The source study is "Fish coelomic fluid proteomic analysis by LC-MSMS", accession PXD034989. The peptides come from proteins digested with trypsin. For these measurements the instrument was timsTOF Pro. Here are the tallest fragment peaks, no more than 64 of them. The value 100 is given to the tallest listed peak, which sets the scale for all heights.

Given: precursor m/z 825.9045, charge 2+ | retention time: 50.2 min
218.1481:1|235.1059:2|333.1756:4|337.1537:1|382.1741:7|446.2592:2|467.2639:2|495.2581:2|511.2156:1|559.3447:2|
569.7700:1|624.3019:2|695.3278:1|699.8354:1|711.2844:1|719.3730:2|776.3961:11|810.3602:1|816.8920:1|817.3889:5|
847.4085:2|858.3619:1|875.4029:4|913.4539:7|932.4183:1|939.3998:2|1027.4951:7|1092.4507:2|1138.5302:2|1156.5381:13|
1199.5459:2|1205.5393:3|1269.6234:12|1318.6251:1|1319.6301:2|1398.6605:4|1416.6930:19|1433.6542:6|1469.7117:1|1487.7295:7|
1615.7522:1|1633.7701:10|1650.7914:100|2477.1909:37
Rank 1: YAFIENHGC(+57.02)LIDAK
How sure: confident
Intensity explained: 77%; Observed mass: 1649.794 Da
Fragment assignments: 218.1481 (y2 +AK), 333.1756 (y3 +D), 446.2592 (y4 +I), 559.3447 (y5 +L), 719.3730 (y6 +C(+57.02)), 776.3961 (y7 +G), 913.4539 (y8 +H), 1027.4951 (y9 +N), 1156.5381 (y10 +E), 1269.6234 (y11 +I), 1416.6930 (y12 +F), 1487.7295 (y13 +A), 235.1059 (b2 +YA), 382.1741 (b3 +F), 495.2581 (b4 +I), 624.3019 (b5 +E), 875.4029 (b7 +NH), 932.4183 (b8 +G), 1092.4507 (b9 +C(+57.02)), 1205.5393 (b10 +L), 1318.6251 (b11 +I), 1433.6542 (b12 +D), 1138.5302 (y10-H2O), 569.7700 (y10-H2O 2+), 1469.7117 (y13-H2O), 467.2639 (a4), 847.4085 (a7), 816.8920 (parent-H2O 2+), 817.3889 (parent-NH3 2+), 1650.7914 (parent)